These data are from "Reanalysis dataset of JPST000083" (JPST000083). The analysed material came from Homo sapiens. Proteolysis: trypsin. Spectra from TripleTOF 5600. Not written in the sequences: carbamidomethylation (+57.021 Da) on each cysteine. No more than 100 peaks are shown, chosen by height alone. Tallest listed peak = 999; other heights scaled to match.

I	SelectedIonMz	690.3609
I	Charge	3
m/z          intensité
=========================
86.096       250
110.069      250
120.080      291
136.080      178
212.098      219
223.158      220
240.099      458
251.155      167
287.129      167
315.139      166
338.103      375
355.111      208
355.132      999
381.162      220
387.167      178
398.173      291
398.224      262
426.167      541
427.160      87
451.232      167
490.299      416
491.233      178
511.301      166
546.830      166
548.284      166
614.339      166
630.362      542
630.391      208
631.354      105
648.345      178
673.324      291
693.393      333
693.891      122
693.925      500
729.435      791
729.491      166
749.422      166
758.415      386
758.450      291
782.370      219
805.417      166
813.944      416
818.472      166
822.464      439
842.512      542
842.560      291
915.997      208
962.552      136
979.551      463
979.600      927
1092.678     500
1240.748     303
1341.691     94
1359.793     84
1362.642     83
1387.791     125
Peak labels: 630.362 -> y5, 729.435 -> y6 +V, 842.512 -> y7 +L, 979.551 -> y8 +H, 490.299 -> y8++, 1092.678 -> y9 +L, 546.830 -> y9++, 758.415 -> y12++ +EFF, 822.464 -> y13++ +Q, 240.099 -> b2 +(pyro)-QQ, 355.132 -> b3 +D, 426.167 -> b4 +A, 962.552 -> y8-NH3, 749.422 -> y12-H2O++, 813.944 -> y13-NH3++, 338.103 -> b3-NH3, 398.224 -> int(FLH), 511.301 -> int(FLHL), 86.096 -> imm(L/I), 110.069 -> imm(H), 120.080 -> imm(F)
Peptide: (pyro)-QQDAQEFFLHLVNLVER (99%)
Monoisotopic mass: 2068.0378 Da
Precursor mass error: +11.1 ppm
Matched intensity: 53%
Bond coverage: 9 of 16
Species: Homo sapiens
Observed mass: 2068.061 Da